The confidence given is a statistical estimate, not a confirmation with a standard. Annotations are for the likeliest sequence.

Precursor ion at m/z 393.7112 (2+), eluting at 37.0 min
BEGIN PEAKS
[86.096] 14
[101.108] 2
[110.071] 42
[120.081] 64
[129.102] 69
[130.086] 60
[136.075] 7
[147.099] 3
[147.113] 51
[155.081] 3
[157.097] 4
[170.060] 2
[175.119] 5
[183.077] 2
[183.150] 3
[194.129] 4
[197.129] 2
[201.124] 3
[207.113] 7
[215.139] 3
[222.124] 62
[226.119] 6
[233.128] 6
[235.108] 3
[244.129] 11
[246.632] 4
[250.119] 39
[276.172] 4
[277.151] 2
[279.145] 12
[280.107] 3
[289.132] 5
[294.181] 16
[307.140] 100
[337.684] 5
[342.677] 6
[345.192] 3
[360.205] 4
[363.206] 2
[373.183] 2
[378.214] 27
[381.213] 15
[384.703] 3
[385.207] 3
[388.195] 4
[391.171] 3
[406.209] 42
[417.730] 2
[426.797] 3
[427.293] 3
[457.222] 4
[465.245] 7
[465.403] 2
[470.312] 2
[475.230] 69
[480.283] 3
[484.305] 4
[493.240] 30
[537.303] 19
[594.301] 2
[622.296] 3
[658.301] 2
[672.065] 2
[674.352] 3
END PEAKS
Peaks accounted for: 101.108 = immonium K, 120.081 = immonium F, 129.102 = y1-H2O, 130.086 = y1-NH3, 147.113 = y1, 207.113 = internal SF-CO, 235.108 = internal SF, 276.172 = y2-H2O, 277.151 = y2-NH3, 294.181 = y2, 363.206 = y3-H2O, 378.214 = a4, 381.213 = y3, 384.703 = precursor-H2O(2+), 388.195 = b4-H2O, 406.209 = b4, 465.245 = a5, 475.230 = b5-H2O, 493.240 = b5, 622.296 = b6-H2O
Top candidate: PNPPSFK
Assignment confidence: more likely than not
Precursor neutral mass: 785.408 Da

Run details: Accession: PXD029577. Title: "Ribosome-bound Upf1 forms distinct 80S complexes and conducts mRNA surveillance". The biological material was derived from Saccharomyces cerevisiae. Recorded for this sample: method: Orbitrap Fusion Lumos, C-terminal FLAG tag dataset. Digested with trypsin.